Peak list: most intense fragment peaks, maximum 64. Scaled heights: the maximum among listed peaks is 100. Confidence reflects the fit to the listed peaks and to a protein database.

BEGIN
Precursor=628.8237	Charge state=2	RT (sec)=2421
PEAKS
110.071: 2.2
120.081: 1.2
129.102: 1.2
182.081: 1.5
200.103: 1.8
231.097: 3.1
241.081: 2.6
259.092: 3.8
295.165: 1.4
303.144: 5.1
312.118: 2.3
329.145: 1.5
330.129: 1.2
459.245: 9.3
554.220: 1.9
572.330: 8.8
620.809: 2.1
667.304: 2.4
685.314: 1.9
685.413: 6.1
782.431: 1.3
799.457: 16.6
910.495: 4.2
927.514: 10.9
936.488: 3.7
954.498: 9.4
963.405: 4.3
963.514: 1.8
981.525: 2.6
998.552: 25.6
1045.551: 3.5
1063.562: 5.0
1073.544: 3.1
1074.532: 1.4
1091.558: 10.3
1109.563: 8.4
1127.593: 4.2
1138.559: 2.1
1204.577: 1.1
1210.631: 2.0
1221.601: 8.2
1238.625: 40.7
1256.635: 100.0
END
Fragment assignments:
- 303.144: y2
- 459.245: y3
- 572.330: y4
- 685.413: y5
- 799.457: y6
- 927.514: y7
- 998.552: y8
- 1127.593: y9
- 259.092: b2
- 330.129: b3
- 685.314: b6
- 954.498: b8
- 1091.558: b9
- 782.431: y6-NH3
- 910.495: y7-NH3
- 981.525: y8-NH3
- 241.081: b2-H2O
- 312.118: b3-H2O
- 554.220: b5-H2O
- 667.304: b6-H2O
- 936.488: b8-H2O
- 1073.544: b9-H2O
- 1074.532: b9-NH3
- 231.097: a2
- 1063.562: a9
- 1256.635: precursor
- 200.103: int. AQ
- 329.145: int. EAQ
- 110.071: immonium H
- 120.081: immonium F
Proposed sequence: EEAQNLIRHF
ID confidence: secure
Error: +1.5 ppm | Bond coverage: 9 of 9 | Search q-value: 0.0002 | From protein: ATP-dependent DNA helicase Q5 (RECQL5, O94762) | Protein positions: 961-970 | Precursor neutral mass: 1255.633 Da | Residues the ladder does not order: none

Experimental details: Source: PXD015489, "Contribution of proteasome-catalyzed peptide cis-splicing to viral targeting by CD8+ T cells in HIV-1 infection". The sample is from Homo sapiens. The sample: strain: C8166; material: T cell line cells; treatment: uninfected; extract: HLA class I-bound peptides (W6/32 immunoprecipitation). The experiment did not involve protease digestion of the sample. Instrument = Orbitrap Fusion Lumos.